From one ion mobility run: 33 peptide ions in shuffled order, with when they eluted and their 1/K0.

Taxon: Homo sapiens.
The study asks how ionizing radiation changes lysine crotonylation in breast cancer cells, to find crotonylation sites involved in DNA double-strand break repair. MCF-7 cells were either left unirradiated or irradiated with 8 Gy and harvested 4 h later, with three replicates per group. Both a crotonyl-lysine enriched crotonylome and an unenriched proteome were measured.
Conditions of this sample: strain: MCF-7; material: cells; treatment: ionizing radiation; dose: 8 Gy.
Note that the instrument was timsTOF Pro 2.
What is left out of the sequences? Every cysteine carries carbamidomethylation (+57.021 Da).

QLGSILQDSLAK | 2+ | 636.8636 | 42.5 min | 0.958
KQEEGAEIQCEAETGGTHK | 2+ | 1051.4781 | 6.2 min | 1.158
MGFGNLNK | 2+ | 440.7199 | 17.0 min | 0.795
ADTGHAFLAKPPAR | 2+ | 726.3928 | 8.7 min | 1.058
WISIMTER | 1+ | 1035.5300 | 38.2 min | 1.186
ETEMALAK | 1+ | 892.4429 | 8.6 min | 1.100
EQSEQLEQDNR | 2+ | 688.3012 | 4.9 min | 0.949
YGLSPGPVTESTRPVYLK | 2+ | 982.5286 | 36.4 min | 1.212
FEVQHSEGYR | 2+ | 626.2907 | 7.2 min | 0.956
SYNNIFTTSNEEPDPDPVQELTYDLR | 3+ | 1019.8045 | 77.4 min | 1.039
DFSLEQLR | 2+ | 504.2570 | 42.4 min | 0.854
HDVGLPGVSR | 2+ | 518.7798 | 13.0 min | 0.862
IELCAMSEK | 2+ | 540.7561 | 20.4 min | 0.877
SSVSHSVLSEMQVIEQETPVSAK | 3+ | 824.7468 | 58.0 min | 0.947
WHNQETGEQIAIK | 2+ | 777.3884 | 13.3 min | 1.052
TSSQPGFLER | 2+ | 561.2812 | 15.3 min | 0.869
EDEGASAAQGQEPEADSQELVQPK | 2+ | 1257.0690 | 24.2 min | 1.262
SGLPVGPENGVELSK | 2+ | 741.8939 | 35.1 min | 1.026
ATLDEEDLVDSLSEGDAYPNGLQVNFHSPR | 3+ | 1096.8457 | 71.4 min | 1.084
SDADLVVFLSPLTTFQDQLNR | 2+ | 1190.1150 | 87.5 min | 1.277
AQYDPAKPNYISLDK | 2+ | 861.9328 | 25.4 min | 1.106
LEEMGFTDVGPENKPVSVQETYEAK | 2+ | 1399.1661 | 43.4 min | 1.353
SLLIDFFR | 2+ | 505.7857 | 74.2 min | 0.878
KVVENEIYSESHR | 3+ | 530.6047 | 6.7 min | 0.815
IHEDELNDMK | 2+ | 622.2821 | 9.2 min | 0.949
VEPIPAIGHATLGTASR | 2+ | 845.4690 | 33.8 min | 1.146
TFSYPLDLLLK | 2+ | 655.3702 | 79.1 min | 0.946
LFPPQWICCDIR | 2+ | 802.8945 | 62.5 min | 1.082
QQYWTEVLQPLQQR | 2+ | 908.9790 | 60.8 min | 1.127
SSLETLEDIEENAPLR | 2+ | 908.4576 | 60.7 min | 1.132
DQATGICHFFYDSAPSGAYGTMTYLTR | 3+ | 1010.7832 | 71.4 min | 1.062
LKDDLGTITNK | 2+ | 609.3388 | 12.7 min | 0.940
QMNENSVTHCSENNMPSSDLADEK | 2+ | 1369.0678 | 20.2 min | 1.293